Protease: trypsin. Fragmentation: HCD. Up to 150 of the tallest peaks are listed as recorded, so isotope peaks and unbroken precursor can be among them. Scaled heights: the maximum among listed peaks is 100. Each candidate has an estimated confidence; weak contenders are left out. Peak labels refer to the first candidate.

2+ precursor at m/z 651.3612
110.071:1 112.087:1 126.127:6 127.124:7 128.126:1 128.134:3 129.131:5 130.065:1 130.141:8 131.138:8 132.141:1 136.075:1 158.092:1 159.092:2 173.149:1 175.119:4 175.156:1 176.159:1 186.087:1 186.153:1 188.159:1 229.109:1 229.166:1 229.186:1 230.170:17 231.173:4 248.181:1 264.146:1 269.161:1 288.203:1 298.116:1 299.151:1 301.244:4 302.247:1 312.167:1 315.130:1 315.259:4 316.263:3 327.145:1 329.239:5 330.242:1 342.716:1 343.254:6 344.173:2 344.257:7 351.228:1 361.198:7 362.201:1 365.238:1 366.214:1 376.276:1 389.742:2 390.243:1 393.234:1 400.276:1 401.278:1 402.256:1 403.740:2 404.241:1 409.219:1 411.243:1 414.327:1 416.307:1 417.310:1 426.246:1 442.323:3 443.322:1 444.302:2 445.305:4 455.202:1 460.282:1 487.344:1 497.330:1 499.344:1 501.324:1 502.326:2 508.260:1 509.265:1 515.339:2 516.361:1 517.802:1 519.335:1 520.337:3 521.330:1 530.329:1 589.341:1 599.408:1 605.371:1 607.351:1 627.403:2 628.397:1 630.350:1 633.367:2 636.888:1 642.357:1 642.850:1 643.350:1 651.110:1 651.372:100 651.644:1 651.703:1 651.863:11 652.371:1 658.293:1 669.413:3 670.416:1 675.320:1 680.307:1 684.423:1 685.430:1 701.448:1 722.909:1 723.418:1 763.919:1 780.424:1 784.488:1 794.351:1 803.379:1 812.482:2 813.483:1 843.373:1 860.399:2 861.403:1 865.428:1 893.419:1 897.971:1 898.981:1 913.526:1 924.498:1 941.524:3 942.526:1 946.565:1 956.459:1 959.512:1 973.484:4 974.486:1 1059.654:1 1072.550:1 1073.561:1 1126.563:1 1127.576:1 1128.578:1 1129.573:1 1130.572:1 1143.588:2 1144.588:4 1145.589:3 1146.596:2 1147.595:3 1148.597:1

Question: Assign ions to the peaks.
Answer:
230.170 → cleaved tag
130.141 → tag reporter
131.138 → tag reporter
127.124 → tag reporter
361.198 → y2
126.127 → tag reporter
129.131 → tag reporter
329.239 → b1
301.244 → a1
231.173 → cleaved tag isotope
175.119 → y1
973.484 → y8
128.134 → tag reporter
941.524 → b7
442.323 → b2
159.092 → immonium W
860.399 → y7
627.403 → b4
812.482 → b6
344.173 → y2-NH3
499.344 → b3
684.423 → b5
158.092 → y1-NH3
974.486 → y8 isotope
913.526 → a7
642.850 → precursor-NH3++
942.526 → b7 isotope
784.488 → a6
362.201 → y2 isotope
675.320 → y5
132.141 → tag reporter isotope
599.408 → a4
861.403 → y7 isotope
813.483 → b6 isotope
642.357 → precursor-H2O++
414.327 → a2
128.126 → tag reporter
330.242 → b1 isotope
924.498 → b7-NH3
956.459 → y8-NH3
803.379 → y6
315.130 → internal-GQE
843.373 → y7-NH3
443.322 → b2 isotope
643.350 → precursor-NH3++ isotope
685.430 → b5 isotope
302.247 → a1 isotope
112.087 → immonium R-NH3
658.293 → y5-NH3

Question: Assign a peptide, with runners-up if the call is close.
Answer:
1. (+229.16)-VLGQGQEWR (confidence 0.99)

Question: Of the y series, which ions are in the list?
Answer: y1, y2, y5, y6, y7 and y8.

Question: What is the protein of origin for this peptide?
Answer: Procollagen-lysine,2-oxoglutarate 5-dioxygenase 2 (Plod2, Q9R0B9, Mus musculus), residues 68 to 76.

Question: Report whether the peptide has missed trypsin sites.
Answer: No, none.